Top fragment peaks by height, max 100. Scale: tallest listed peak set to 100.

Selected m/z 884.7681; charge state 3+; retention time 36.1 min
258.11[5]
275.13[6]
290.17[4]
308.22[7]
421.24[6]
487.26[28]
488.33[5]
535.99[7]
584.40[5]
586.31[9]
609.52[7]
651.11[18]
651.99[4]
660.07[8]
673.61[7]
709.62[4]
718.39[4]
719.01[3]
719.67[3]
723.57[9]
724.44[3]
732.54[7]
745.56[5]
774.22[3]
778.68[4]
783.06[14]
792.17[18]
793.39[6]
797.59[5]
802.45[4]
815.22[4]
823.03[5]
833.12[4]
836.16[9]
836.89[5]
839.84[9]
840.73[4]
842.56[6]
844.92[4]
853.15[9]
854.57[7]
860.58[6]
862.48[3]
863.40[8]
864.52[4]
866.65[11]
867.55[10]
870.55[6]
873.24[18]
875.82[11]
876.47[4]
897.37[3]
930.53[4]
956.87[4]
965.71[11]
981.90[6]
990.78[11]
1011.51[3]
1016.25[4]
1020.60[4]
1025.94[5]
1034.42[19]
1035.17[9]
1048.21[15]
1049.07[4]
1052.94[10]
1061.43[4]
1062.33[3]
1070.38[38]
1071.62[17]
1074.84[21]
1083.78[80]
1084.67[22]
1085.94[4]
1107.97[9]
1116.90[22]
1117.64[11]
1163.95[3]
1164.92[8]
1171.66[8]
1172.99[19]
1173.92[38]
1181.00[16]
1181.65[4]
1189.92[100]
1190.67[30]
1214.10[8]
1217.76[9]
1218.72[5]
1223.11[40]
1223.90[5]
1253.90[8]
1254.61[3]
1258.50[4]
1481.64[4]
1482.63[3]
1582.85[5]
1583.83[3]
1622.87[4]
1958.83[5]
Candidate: HAVLHDEQTGETYTPLHHVPDQK
Confidence: 0.99
Mass error: +3.6 ppm | Intensity explained: 52% | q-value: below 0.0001
Assigned peaks:
y2 +QK: 275.13
y4 +PD: 487.26
y5 +V: 586.31
y6 +H: 723.57
y7 +H: 860.58
y9 +PL: 1070.38
y10 +T: 1171.66
y12++ +TY: 718.39
y17++: 990.78
y18++ +D: 1048.21
y19++ +H: 1116.90
y20++ +L: 1172.99
b3 +HAV: 308.22
b4 +L: 421.24
b7 +HDE: 802.45
b8 +Q: 930.53
b11 +TGE: 1217.76
b11++: 609.52
b12++ +T: 660.07
b13 +Y: 1481.64
b14 +T: 1582.85
b14++: 792.17
b17++ +PLH: 965.71
b18++ +H: 1034.42
b19++ +V: 1083.78
b21++ +PD: 1189.92
b22+++ +Q: 836.16
y2-NH3: 258.11
y15-H2O++: 853.15
b3-H2O: 290.17
y13++ or b14-H2O++: 783.06
y19-NH3++ or y19-H2O++: 1107.97
b21-NH3++ or b21-H2O++: 1181.00
y4 iso1: 488.33
y6 iso1: 724.44
b11 iso1: 1218.72
b13 iso1: 1482.63
b14 iso1: 1583.83

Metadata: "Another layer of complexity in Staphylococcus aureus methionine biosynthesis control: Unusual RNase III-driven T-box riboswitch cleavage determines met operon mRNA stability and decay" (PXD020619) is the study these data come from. The sample was sourced from Staphylococcus aureus subsp. aureus str. Newman. Conditions of this sample: strain: Newman; material: cells; medium: chemically defined medium without methionine; treatment: methionine addition after methionine deprivation; dose: 10 mM methionine; time: 60 min after methionine addition; method: Orbitrap Elite, label-free. Protease for the digest: trypsin. Fragmentation = CID. Fragment masses are of low resolution, good to about 0.5 m/z.